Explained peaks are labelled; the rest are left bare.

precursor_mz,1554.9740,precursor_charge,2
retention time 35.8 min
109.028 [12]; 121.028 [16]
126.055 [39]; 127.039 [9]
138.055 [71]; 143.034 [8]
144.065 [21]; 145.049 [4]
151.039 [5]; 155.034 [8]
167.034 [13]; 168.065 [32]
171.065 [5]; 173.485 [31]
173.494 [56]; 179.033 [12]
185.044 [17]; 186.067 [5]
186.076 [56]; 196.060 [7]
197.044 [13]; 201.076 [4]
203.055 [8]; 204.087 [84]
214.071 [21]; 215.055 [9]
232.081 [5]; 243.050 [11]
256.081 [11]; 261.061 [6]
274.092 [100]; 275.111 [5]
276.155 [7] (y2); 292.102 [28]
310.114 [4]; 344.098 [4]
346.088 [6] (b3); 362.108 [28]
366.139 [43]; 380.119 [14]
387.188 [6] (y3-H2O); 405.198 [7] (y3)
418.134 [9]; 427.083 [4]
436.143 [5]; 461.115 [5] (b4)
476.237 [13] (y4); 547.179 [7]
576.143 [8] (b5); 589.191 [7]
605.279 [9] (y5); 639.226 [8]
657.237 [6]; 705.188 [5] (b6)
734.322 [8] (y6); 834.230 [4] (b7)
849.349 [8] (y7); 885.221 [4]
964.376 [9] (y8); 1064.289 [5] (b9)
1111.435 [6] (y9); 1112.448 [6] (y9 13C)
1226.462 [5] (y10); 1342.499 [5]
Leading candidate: DDDDDEEDDDEDDDDDDFDDEEAEEK [90%]
Mods: none
Calculated monoisotopic mass: 3107.9403 Da
Precursor mass error: -2.2 ppm
Share of listed intensity explained: 12%
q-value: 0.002
Peptide ends: one end was not made by the enzyme
Order taken from the database: D10-D16, E25-K26

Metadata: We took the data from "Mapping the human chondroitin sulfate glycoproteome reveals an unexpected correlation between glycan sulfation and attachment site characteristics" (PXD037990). Glycoproteomic method development for site-specific sequencing of chondroitin sulfate chains on proteoglycan core proteins from human urine of healthy individuals. Enriched glycopeptides from one urine sample were partially (30 s) or exhaustively (3 h) depolymerized with chondroitinase ABC, and a second sample was treated with heparinase only to analyse intact chondroitin sulfate glycopeptides. Digestion: trypsin. MS/MS on Orbitrap Fusion, fragmentation by HCD.